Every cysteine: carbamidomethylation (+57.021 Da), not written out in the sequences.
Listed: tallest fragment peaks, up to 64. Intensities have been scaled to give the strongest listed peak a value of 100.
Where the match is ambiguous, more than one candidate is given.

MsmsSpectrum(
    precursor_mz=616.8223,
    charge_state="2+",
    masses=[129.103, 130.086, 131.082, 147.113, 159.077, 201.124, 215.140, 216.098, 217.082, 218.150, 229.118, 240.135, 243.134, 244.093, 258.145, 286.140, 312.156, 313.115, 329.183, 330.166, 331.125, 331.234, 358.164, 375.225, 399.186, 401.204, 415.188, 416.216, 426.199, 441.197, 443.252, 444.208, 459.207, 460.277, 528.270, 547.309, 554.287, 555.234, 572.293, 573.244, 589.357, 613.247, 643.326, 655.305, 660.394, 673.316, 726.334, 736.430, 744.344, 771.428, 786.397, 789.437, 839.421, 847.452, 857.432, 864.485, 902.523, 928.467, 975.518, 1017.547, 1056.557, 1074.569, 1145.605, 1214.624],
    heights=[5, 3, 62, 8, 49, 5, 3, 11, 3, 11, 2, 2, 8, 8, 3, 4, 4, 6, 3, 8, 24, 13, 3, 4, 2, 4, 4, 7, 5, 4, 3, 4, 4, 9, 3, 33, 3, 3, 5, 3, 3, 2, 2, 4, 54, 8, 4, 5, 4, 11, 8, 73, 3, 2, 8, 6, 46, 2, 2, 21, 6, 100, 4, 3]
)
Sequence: SAGDLELSELAK
Confidence in the match: 99%
Modifications: none | Formula: C52H89N13O21 | Error: +0.4 ppm | Backbone bonds with an ion: 11 of 11 | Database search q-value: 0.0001 | Taxon: Trichoplusia ni | Measured neutral mass: 1231.630 Da | Stretches of unproven order: none
Marked peaks: 129.103 -> y1-H2O; 130.086 -> y1-NH3; 131.082 -> a2; 147.113 -> y1; 159.077 -> b2; 201.124 -> y2-NH3; 215.140 -> internal LE-CO; 216.098 -> b3; 217.082 -> internal SE; 218.150 -> y2; 229.118 -> internal DL; 243.134 -> internal LE; 244.093 -> internal AGD; 286.140 -> internal GDL; 312.156 -> internal ELS-H2O; 313.115 -> b4-H2O; 330.166 -> internal ELS; 331.125 -> b4; 331.234 -> y3; 358.164 -> internal DLE; 401.204 -> internal SELA; 416.216 -> a5; 426.199 -> b5-H2O; 443.252 -> y4-NH3; 444.208 -> b5; 459.207 -> internal ELSE; 460.277 -> y4; 547.309 -> y5; 660.394 -> y6; 771.428 -> y7-H2O; 789.437 -> y7; 902.523 -> y8; 1017.547 -> y9; 1056.557 -> y10-H2O; 1074.569 -> y10; 1145.605 -> y11

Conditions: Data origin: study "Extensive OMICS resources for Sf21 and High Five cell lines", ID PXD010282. Organisms in this study: Spodoptera frugiperda and Trichoplusia ni. Conditions of this sample: strain: High Five; material: cells; extract: tryptic peptides, high pH reversed-phase prefractionated; method: MaxQuant Andromeda peak list, HCD FTMS. Proteolysis: trypsin. Fragment peaks have been charge-reduced to 1+ wherever their charge could be determined.